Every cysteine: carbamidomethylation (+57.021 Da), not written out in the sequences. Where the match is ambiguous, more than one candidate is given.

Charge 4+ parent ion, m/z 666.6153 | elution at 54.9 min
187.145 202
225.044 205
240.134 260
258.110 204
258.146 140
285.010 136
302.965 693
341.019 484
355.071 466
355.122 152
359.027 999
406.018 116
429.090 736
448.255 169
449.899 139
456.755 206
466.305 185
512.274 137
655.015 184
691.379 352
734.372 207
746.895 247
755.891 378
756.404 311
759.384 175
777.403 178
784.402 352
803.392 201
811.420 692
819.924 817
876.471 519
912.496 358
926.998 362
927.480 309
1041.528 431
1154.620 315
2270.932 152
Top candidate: QKLIAEQTLQENLIEKGSNLHEK, 90%
PTMs: none | Chemical formula: C115H195N33O39 | Monoisotopic mass: 2662.4290 Da | Precursor mass error: +1.2 ppm | Bond coverage: 9 of 22 | Protein: Telomere-associated protein RIF1 (RIF1, Q5UIP0) | Protein positions: 1466-1488 | Species: Homo sapiens | Precursor neutral mass: 2662.432 Da | Order not shown by the fragments: Q1-Q7, N12-L13, G17-K23
Ion assignments:
240.13  b2-NH3
258.11  int(EQ)
258.15  y2-H2O
448.26  b8-NH3^2
456.76  b8^2
466.31  b4-NH3
512.27  y9-H2O^2
691.38  y12^2
746.90  b13-NH3^2
755.89  y13^2
784.40  y7
811.42  y14-NH3^2
819.92  y14^2
876.47  b15^2
912.50  y8
927.00  y16^2
1041.53  y9
1154.62  y10

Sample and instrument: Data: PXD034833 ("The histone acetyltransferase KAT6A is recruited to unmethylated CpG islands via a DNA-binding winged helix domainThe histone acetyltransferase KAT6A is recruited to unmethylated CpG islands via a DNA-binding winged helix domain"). Sample from Homo sapiens. Conditions of this sample: strain: HEK293; material: cells; extract: FLAG immunoprecipitation. Proteins were proteolysed with trypsin. Measured on Q Exactive HF (HCD).